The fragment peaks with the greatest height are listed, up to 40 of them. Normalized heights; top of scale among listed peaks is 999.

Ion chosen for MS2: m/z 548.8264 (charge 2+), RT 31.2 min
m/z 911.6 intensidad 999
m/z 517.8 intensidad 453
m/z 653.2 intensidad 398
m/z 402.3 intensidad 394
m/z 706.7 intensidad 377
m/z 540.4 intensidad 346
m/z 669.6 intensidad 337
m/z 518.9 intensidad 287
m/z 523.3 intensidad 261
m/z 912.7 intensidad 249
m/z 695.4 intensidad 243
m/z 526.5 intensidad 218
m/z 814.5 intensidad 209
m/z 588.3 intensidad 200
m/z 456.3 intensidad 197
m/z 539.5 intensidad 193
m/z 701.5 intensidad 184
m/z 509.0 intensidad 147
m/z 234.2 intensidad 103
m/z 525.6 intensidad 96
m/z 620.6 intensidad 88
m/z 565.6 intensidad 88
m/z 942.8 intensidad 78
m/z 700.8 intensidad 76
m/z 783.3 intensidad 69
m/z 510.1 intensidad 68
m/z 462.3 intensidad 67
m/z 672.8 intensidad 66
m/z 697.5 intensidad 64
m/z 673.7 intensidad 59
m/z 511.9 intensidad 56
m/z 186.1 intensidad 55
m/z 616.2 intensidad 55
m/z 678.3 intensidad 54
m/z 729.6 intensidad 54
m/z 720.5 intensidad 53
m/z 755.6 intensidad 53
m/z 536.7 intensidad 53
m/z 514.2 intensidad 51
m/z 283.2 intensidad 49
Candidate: K(cam)PLIADGGIR (confidence 0.65); alternatively (cam)-KPLIADGGIR (confidence 0.20)
The peaks do not settle the modification site.
Taxon: Staphylococcus aureus
Neutral mass: 1095.638 Da
Matched peaks (first sequence):
* 283.2 = b2
* 402.3 = y4
* 456.3 = y9(2+)
* 588.3 = y6
* 678.3 = b6-17
* 695.4 = b6
* 701.5 = y7
* 814.5 = y8
* 911.6 = y9
* 912.7 = y9 isotope

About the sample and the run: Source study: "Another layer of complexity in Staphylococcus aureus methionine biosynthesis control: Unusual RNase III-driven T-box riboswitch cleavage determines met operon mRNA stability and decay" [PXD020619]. Sample species: Staphylococcus aureus subsp. aureus str. Newman. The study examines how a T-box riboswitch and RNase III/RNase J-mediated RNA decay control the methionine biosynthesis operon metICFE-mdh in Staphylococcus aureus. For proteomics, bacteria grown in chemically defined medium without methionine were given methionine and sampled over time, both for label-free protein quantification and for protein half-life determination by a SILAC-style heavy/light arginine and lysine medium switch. Conditions of this sample: strain: Newman; material: cells; medium: chemically defined medium without methionine; treatment: methionine addition after methionine deprivation; dose: 10 mM methionine; time: 240 min after methionine addition; method: Orbitrap Elite, label-free. The proteins had been digested by trypsin. Fragmentation = CID. MS2 resolution: low (0.5 m/z tolerance).